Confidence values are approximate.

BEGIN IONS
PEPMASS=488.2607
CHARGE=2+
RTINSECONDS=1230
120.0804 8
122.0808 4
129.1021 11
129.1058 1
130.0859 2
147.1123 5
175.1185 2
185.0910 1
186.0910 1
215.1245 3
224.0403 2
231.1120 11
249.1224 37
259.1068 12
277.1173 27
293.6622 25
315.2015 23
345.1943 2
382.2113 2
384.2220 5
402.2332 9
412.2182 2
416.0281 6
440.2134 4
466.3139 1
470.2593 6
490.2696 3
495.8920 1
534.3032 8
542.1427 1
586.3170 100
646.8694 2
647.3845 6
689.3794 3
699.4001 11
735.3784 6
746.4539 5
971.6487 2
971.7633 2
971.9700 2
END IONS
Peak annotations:
120.08: Imm-F
129.10: y1-H2O
130.09: y1-NH3
147.11: y1
185.09: int(PS)
249.12: a2
259.11: b2-H2O
277.12: b2
293.66: y6^2+
315.20: y3
384.22: y4-H2O
402.23: y4
440.21: int(PSSPA)
586.32: y6
699.40: y7
ID: EFIPSSPAK, probability 99%
Modifications: none
Chemical formula: C45H70N10O14
Theoretical neutral mass: 974.5073 Da
Error: -0.5 ppm
Matched intensity: 77%
Cleavages seen: 5 of 8
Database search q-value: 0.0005
Protein match: Sodium/potassium-transporting ATPase alpha chain (SS50377_16656, V6LS57)
Position in protein: 710-718
Taxon: Spironucleus salmonicida
Residues whose order the peaks leave open: E1-F2, P4-S5, P7-A8

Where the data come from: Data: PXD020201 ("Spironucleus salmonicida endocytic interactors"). The biological source of the sample is Spironucleus salmonicida. Sample conditions: extract: native anti-HA co-immunoprecipitation eluate. The proteins were cleaved with trypsin. Spectra from Orbitrap Fusion Lumos.